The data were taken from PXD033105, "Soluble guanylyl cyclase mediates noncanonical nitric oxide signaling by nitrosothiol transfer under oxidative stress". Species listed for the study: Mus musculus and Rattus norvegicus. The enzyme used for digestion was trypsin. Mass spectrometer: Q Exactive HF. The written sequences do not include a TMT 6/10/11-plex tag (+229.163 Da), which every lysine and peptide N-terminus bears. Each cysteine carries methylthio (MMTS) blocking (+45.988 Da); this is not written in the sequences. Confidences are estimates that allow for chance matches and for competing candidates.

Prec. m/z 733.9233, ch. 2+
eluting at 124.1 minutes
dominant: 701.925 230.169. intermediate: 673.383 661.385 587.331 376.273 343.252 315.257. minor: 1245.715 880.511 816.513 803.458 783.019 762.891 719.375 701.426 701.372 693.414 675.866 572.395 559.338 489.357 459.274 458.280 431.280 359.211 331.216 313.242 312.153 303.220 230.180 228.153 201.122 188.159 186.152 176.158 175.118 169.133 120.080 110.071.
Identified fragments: F immonium 120.080; cleaved tag 230.169; a1 303.220; b1 331.216; y1 376.273; a2 431.280; b2 459.274; y2 489.357; a3 559.338; y3-CH4SO 572.395; b3 587.331; parent-CH4SO^2 701.925; y5-CH4SO 816.513; y5 880.511
First choice: TQQPFM[Oxidation]LK
Confidence: very high
Mods: oxidation on M6; Elemental formula: C61[13C]8H113N13[15N]2O17S; Calculated mass: 1465.8369 Da; Precursor error: -3.3 ppm; Neutral mass: 1465.832 Da; Residues the ladder does not order: P4-M6